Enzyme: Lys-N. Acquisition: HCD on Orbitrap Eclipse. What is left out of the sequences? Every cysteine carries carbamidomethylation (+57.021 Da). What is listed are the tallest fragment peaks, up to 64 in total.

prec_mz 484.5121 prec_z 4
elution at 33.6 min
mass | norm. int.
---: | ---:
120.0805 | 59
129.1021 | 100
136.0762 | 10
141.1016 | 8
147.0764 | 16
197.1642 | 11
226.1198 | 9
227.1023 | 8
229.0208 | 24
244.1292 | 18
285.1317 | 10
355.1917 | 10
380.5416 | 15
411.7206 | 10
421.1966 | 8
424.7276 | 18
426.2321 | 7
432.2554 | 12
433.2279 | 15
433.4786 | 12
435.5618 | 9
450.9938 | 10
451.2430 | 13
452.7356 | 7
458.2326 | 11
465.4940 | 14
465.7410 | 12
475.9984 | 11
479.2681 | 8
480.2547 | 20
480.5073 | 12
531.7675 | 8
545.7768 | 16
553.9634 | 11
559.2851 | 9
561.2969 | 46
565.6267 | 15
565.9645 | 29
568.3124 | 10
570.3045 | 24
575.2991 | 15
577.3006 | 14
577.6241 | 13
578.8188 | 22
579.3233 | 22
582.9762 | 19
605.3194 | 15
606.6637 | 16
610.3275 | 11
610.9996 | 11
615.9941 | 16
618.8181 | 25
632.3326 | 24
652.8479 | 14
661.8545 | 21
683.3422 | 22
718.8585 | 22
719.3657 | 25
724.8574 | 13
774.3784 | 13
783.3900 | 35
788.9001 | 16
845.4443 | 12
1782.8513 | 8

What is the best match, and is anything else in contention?
KLKEAETRAEFAERSVA
Confidence in the match: 99%

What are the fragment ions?
m/z 120.0805: F immonium
m/z 561.2969: y5
m/z 618.8181: y11^2
m/z 719.3657: y13^2 iso1
m/z 570.3045: b10-NH3^2
m/z 632.3326: y6
m/z 718.8585: y13^2
m/z 683.3422: y12^2
m/z 579.3233: b10^2 iso1
m/z 578.8188: b10^2
m/z 480.2547: p-NH3^4
m/z 582.9762: b15^3
m/z 615.9941: b16^3
m/z 774.3784: y14-H2O^2
m/z 480.5073: p-NH3^4 iso1
m/z 432.2554: y4
m/z 458.2326: AETR internal
m/z 553.9634: b14^3
m/z 559.2851: y10-H2O^2

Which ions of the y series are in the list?
y4, y5, y6, y11, y12 and y13.

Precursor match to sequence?
Theoretical m/z 484.5128; mass error -1.5 ppm.

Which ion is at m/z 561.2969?
The peak at m/z 561.2969 comes from y5, that is, the last 5 residues (ERSVA), charge 1+.

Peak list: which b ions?
b10, b14, b15 and b16.